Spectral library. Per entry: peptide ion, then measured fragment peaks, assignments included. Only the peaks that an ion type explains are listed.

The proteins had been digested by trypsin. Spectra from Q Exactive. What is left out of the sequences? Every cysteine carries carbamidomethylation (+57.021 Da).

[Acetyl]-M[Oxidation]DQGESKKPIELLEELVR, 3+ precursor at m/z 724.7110
183.149 -- 81 <internal-PI-CO>
190.053 -- 536 <b1>
211.144 -- 72 <internal-PI>
216.134 -- 150 <internal-SK>
244.093 -- 108 <internal-DQ>
340.187 -- 88 <internal-PIE>
369.139 -- 63 <b3-CH4SO>
387.271 -- 77 <y3>
490.159 -- 57 <b4>
516.313 -- 101 <y4>
645.356 -- 359 <y5>
758.440 -- 299 <y6>
871.524 -- 275 <y7>
1000.567 -- 309 <y8>
1113.650 -- 135 <y9>
1210.705 -- 999 <y10>
1338.801 -- 92 <y11>
1739.984 -- 175 <y15>
1851.025 -- 160 <y16-NH3>
1983.071 -- 303 <y17>
2172.122 -- 100 <p>
Reliability: near certain

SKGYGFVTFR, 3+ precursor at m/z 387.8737
84.081 -- 457 <immonium K-NH3>
120.081 -- 921 <immonium F>
136.076 -- 331 <immonium Y>
158.092 -- 84 <y1-NH3>
175.119 -- 580 <y1>
216.133 -- 73 <b2>
278.114 -- 82 <internal-GYG>
305.161 -- 122 <y2-NH3>
322.187 -- 266 <y2>
406.208 -- 95 <y3-NH3>
423.235 -- 999 <y3>
493.234 -- 104 <b5>
522.304 -- 374 <y4>
612.314 -- 70 <a6>
640.310 -- 154 <b6>
Reliability: near certain

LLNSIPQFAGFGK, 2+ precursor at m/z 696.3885
120.081 -- 224 <immonium F>
129.101 -- 165 <y1-H2O>
147.112 -- 112 <y1>
199.180 -- 291 <a2>
204.134 -- 63 <y2>
227.175 -- 250 <b2>
297.156 -- 157 <internal-LNS-H2O>
315.168 -- 139 <internal-LNS>
341.219 -- 81 <b3>
373.186 -- 105 <internal-PQF>
408.225 -- 107 <y4>
410.240 -- 192 <b4-H2O>
428.251 -- 95 <b4>
444.223 -- 52 <internal-PQFA>
479.261 -- 125 <y5>
501.245 -- 52 <internal-PQFAG>
626.330 -- 141 <y6>
648.315 -- 86 <internal-PQFAGF>
851.440 -- 999 <y8>
1165.598 -- 61 <y11>
Reliability: near certain

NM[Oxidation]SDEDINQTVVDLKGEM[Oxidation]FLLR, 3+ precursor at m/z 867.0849
198.088 -- 204 <b2-CH4SO>
201.123 -- 151 <internal-TV>
228.134 -- 92 <internal-IN>
229.118 -- 129 <internal-DI>
243.110 -- 186 <internal-NQ>
262.085 -- 673 <b2>
360.102 -- 126 <internal-DED>
401.287 -- 92 <y3>
447.137 -- 174 <internal-SDED>
631.394 -- 114 <y5-CH4SO>
695.393 -- 116 <y5>
708.216 -- 123 <b6>
817.457 -- 837 <y7-CH4SO>
881.456 -- 999 <y7>
945.550 -- 343 <y8-CH4SO>
1009.551 -- 483 <y8>
1058.641 -- 302 <y9-CH4SO>
1122.633 -- 613 <y9>
1173.663 -- 575 <y10-CH4SO>
1237.664 -- 651 <y10>
1272.733 -- 717 <y11-CH4SO>
1336.733 -- 829 <y11>
1371.801 -- 319 <y12-CH4SO>
1435.800 -- 362 <y12>
1472.848 -- 399 <y13-CH4SO>
1536.847 -- 468 <y13>
1647.873 -- 204 <y14-NH3>
1664.904 -- 144 <y14>
1714.950 -- 378 <y15-CH4SO>
1778.948 -- 665 <y15>
1828.033 -- 118 <y16-CH4SO>
1943.060 -- 172 <y17-CH4SO>
2007.059 -- 215 <y17>
2136.100 -- 170 <y18>
2187.125 -- 117 <y19-CH4SO>
2251.121 -- 170 <y19>
2274.163 -- 265 <y20-CH4SO>
2320.142 -- 174 <y20-H2O>
2338.162 -- 405 <y20>
Reliability: near certain